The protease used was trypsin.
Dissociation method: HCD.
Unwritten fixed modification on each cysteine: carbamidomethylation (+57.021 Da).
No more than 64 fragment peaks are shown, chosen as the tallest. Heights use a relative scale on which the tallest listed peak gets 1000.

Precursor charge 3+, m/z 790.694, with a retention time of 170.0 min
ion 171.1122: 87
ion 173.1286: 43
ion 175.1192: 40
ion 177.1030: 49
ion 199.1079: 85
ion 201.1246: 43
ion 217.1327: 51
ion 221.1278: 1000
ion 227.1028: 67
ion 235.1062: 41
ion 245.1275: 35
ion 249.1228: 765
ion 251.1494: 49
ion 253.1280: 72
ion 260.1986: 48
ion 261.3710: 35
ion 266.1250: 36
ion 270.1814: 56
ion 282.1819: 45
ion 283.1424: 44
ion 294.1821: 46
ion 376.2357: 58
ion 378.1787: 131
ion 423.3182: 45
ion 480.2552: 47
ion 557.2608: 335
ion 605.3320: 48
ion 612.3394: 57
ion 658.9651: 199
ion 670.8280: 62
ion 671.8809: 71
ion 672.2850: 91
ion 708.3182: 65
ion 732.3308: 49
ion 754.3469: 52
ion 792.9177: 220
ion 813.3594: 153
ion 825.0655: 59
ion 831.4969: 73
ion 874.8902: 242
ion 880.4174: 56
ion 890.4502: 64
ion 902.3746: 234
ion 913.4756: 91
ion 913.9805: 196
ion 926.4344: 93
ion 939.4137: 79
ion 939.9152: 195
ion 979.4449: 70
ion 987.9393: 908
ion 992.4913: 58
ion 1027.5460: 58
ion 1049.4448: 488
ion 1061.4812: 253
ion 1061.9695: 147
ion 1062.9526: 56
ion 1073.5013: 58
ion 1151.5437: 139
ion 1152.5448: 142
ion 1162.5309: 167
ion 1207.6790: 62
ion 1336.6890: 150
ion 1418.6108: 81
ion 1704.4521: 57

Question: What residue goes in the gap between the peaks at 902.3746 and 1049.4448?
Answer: The residue matching the gap of 147.0702 is phenylalanine (F), residue mass 147.0684.

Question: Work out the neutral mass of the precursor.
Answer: 2369.060 Da, i.e. (m/z − 1.00728) × 3.

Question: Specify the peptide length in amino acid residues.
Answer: 20 amino acid residues.

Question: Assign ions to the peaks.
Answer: 175.1192 y1 +R, 557.2608 y4 +MHN, 672.2850 y5 +D, 902.3746 y7 +TE, 1049.4448 y8 +F, 1162.5309 y9 +I, 874.8902 y15^2, 939.4137 y16^2 +E, 987.9393 y17^2 +P, 658.9651 y17^3, 1061.4812 y18^2 +F, 249.1228 b2 +TF, 378.1787 b3-H2O, 221.1278 a2, 199.1079 internal PE-CO, 217.1327 internal FP-CO, 227.1028 internal PE, 245.1275 internal FP, 251.1494 internal HI

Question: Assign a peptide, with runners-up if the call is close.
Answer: TFFPESGGFTHIFTEDMHNR
Confidence: 99%